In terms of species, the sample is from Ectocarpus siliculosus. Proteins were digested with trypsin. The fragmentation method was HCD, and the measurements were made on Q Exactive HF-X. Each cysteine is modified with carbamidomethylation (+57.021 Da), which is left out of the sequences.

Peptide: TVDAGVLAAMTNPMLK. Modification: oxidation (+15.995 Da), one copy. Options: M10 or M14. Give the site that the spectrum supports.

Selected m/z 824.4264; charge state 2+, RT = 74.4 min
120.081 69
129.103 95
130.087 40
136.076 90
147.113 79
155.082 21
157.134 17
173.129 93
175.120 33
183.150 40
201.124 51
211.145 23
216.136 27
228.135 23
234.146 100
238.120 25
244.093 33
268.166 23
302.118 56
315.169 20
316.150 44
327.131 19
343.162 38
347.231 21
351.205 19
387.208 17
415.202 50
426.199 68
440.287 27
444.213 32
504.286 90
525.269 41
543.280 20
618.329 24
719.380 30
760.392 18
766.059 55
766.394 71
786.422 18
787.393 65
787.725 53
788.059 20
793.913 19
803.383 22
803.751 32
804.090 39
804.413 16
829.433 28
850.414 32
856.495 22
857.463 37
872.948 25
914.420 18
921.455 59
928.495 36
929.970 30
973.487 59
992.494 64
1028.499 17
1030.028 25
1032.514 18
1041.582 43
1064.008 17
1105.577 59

M14 accounts for y4 at 504.286, y5 at 618.329 and y6 at 719.380, which M10 cannot do. Localized to M14: TVDAGVLAAMTNPM[Oxidation]LK.

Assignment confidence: secure
Annotated peaks:
  129.103 y1-18
  173.129 a2
  504.286 y4
  147.113 y1
  426.199 b5-18
  992.494 y9
  1105.577 y10
  921.455 y8
  201.124 b2
  316.150 b3
  1041.582 y10-64
  525.269 b6-18
  130.087 y1-17
  343.162 int VDAG
  857.463 y8-64
  928.495 y9-64
  244.093 int DAG
  444.213 b5
  850.414 y7
  719.380 y6
  440.287 y4-64
  618.329 y5
  228.135 int AGV
  543.280 b6
  786.422 y7-64
  387.208 int LAAM